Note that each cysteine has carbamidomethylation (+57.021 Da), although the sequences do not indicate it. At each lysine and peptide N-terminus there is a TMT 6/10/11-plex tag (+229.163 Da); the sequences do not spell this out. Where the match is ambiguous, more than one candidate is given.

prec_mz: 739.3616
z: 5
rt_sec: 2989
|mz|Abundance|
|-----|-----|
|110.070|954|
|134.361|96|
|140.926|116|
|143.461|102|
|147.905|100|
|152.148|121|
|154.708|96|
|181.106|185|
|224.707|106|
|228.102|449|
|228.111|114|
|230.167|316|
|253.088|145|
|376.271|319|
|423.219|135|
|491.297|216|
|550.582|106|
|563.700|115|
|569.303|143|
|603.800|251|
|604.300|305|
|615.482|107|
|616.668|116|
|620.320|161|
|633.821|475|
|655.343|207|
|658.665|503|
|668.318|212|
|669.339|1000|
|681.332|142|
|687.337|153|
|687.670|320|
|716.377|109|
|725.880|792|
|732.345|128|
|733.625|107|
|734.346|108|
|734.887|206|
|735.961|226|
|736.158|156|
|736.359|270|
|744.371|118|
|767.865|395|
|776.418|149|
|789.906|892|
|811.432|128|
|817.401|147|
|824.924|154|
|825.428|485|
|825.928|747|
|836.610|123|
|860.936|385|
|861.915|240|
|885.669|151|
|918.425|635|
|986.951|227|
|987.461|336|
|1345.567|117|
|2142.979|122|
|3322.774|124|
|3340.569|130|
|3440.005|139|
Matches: {"CFEKNEAIQAAHDSVAQEGQCRVDDK": 0.99}
Precursor error: -15.6 ppm | Share of listed intensity explained: 67% | Bonds covered: 15 of 25 | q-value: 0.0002 | Protein's organism: Mus musculus | Order taken from the database: C1-N5, D13-S14, G19-D24
Peaks accounted for: 110.070: imm. H; 230.167: whole tag; 253.088: int HD; 376.271: y1; 491.297: y2; 569.303: b5 2+; 603.800: y8 2+; 604.300: y8 2+ 13C; 633.821: b6 2+; 668.318: y9 2+; 669.339: b7 2+; 687.337: b14 3+; 687.670: b14 3+ 13C; 725.880: b8 2+; 732.345: y10 2+; 735.961: precursor-NH3 5+; 736.158: precursor-NH3 5+ 13C; 736.359: precursor-NH3 5+ 13C2; 767.865: y11 2+; 789.906: b9 2+; 817.401: y12 2+; 825.428: b10 2+; 825.928: b10 2+ 13C; 860.936: b11 2+; 918.425: y14 2+; 986.951: y15 2+; 987.461: y15 2+ 13C

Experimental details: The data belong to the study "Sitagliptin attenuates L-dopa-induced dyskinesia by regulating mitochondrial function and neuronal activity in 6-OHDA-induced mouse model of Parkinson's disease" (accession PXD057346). The specimen is from Mus musculus. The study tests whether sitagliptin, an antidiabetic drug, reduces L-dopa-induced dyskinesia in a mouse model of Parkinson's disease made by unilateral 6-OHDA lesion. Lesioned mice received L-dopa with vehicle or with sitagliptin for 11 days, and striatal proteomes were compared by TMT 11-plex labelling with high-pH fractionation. Conditions of this sample: run type: fraction series; material: striatum; mixed conditions: vehicle + L-dopa and sitagliptin + L-dopa; fraction: fraction 03. Protein digestion was performed with trypsin. These are HCD spectra acquired on Orbitrap Exploris 240.